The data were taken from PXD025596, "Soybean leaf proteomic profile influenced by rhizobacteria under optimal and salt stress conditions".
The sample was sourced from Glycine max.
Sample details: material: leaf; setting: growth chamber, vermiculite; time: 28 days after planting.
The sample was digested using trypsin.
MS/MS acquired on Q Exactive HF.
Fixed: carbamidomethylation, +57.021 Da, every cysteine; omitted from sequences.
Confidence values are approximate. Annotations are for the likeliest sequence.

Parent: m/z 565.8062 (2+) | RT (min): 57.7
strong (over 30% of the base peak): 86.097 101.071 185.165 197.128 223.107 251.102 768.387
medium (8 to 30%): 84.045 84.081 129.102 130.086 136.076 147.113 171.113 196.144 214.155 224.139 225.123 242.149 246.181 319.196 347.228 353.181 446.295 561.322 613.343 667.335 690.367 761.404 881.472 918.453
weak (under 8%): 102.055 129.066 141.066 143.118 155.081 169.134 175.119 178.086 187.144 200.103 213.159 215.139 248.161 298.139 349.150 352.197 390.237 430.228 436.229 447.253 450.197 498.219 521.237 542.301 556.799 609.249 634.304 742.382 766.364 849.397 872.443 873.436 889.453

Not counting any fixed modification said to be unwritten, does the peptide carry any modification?
No, none to report.

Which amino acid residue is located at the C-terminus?
Lysine (K)

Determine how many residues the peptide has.
It contains 10 residues.

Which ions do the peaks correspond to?
y1 +K at 147.113, y2 +V at 246.181, y3 +T at 347.228, y4 +V at 446.295, y5 +D at 561.322, y6 +E at 690.367, y7 +A at 761.404, y8 +Q at 889.453, b2 +QL at 242.149, y1-H2O at 129.102, y1-NH3 at 130.086, y8-NH3 at 872.443, y8-H2O++ at 436.229, b2-H2O at 224.139, b2-NH3 at 225.123, b3-H2O at 352.197, b3-NH3 at 353.181, b7-H2O at 766.364, a1 at 101.071, a2 at 214.155, precursor-H2O++ at 556.799, E-H2O immonium at 84.045, K-NH3 immonium at 84.081, L/I immonium at 86.097, E immonium at 102.055

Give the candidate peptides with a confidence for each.
QLQAEDVTVK, 0.99
Probable co-eluting peptide: SYITGYQATK, charge 2, m/z 566.29; its peaks: y2 at 248.161, b2 at 251.102, y3 at 319.196, y4 at 447.253, y6 at 667.335, y7 at 768.387, y8 at 881.472